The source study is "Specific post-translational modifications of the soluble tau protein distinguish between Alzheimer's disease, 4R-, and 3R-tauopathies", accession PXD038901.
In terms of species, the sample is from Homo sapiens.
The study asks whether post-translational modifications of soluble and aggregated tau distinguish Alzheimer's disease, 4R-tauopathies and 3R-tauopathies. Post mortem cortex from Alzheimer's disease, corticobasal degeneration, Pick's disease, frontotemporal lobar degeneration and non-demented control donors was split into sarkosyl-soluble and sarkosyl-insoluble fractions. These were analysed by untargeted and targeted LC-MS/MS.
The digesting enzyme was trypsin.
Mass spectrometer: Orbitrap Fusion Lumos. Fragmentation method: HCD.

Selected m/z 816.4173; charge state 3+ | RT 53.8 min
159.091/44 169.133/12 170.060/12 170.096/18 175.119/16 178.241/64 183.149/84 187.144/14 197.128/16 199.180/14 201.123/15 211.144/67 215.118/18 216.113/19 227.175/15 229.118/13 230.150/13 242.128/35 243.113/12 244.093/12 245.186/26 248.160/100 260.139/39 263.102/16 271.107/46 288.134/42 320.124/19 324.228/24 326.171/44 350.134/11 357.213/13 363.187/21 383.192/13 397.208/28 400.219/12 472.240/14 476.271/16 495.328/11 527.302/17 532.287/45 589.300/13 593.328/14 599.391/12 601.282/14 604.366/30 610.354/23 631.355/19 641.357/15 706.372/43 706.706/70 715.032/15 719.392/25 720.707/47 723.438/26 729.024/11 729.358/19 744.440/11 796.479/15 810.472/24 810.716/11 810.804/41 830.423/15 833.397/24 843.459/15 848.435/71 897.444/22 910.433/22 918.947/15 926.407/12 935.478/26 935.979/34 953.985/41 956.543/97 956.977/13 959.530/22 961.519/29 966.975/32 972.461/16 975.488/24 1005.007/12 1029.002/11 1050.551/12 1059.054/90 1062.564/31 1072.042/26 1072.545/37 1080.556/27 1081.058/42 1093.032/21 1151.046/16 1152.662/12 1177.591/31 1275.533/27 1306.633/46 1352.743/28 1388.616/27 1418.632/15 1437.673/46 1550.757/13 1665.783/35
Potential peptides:
1. WTPIIK(carb)DIMEDTIEDKLDTK - probable, 90%
Precursor error: -0.0 ppm; From protein: Syntaxin-binding protein 1 (STXBP1, P61764); Protein's organism: Homo sapiens; Neutral mass: 2446.230 Da
Labelled peaks: 159.091 is imm(W); 230.150 is y(2)-18; 248.160 is y(2); 260.139 is a(2); 288.134 is b(2); 324.228 is int. PII; 357.213 is int. DKL; 363.187 is y(3); 400.219 is int. IK(carb)D; 472.240 is int. DKLD; 476.271 is y(4); 495.328 is int. PIIK(carb); 589.300 is y(10)^2; 604.366 is y(5); 610.354 is int. PIIK(carb)D; 719.392 is y(6); 720.707 is y(18)^3; 723.438 is int. PIIK(carb)DI; 830.423 is y(7)-18; 833.397 is y(14)^2; 848.435 is y(7); 910.433 is y(15)-17^2; 918.947 is y(15)^2; 961.519 is y(8); 966.975 is y(16)-17^2; 975.488 is y(16)^2; 1062.564 is y(9); 1072.042 is y(18)-17^2; 1072.545 is y(18)-17^2 13C; 1080.556 is y(18)^2; 1081.058 is y(18)^2 13C; 1177.591 is y(10); 1306.633 is y(11); 1437.673 is y(12); 1550.757 is y(13); 1665.783 is y(14)